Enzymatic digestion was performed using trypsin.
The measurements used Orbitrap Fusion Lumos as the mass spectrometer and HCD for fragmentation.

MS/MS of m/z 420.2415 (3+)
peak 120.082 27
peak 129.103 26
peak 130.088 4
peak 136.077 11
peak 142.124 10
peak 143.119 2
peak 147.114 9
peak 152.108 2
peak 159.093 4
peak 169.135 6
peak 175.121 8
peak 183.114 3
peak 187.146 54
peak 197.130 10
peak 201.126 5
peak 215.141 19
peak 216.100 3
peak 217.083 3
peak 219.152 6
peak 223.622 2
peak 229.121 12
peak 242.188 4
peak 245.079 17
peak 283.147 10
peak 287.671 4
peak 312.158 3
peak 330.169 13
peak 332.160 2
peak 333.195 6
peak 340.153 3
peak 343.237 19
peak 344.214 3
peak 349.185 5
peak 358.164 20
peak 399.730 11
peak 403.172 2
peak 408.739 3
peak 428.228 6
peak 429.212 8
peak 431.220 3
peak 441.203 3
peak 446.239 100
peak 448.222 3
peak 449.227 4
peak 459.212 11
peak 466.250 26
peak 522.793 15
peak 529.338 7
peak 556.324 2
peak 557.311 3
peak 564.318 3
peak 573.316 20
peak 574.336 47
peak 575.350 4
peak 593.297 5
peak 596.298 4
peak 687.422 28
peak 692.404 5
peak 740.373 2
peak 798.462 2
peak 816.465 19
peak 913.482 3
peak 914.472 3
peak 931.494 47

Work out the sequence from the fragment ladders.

Neutral precursor mass: 1257.703 Da, from m/z 420.2415 at charge 3+.

The y series is read from the C-terminus and starts from water plus a proton (19.018):
y1 175.121: +156.103 = R
y3 349.185: +174.064 = perhaps S + S
y4 446.239: +97.054 = P
y5 574.336: +128.097 = K
y6 687.422: +113.086 = L/I
y7 816.465: +129.043 = E
y8 931.494: +115.029 = D
From the last y ion to the whole peptide (MH+): 327.22 = residues not identified by this step

So far the sequence reads [gap 327.22]DELKP[gap 174.064]R, with masses in place of the unread parts. Each L may be isoleucine.

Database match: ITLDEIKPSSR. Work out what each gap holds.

- ITL: calculated 327.216, observed 327.22
- SS: calculated 174.064, observed 174.064
Whole peptide: calculated 1257.693 Da, measured 1257.703.

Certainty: 0.99
Fragment matches: 446.239 -> y4 | 187.146 -> a2 | 574.336 -> y5 | 931.494 -> y8 | 687.422 -> y6 | 466.250 -> y8++ | 358.164 -> int LDE | 573.316 -> y10++ | 215.141 -> b2 | 816.465 -> y7 | 245.079 -> int DE | 522.793 -> y9++ | 330.169 -> int TLD | 229.121 -> int LD | 399.730 -> y7-H2O++ | 459.212 -> int TLDE | 197.130 -> b2-H2O | 429.212 -> y4-NH3 | 175.121 -> y1 | 428.228 -> y4-H2O | 201.126 -> int LD-CO | 349.185 -> y3 | 242.188 -> int IK | 287.671 -> y5++ | 913.482 -> y8-H2O | 312.158 -> int TLD-H2O | 408.739 -> y7++ | 340.153 -> int LDE-H2O | 557.311 -> y5-NH3 | 914.472 -> y8-NH3 | 344.214 -> y6++ | 217.083 -> int DE-CO | 798.462 -> y7-H2O | 556.324 -> y5-H2O | 332.160 -> y3-NH3 | 223.622 -> y4++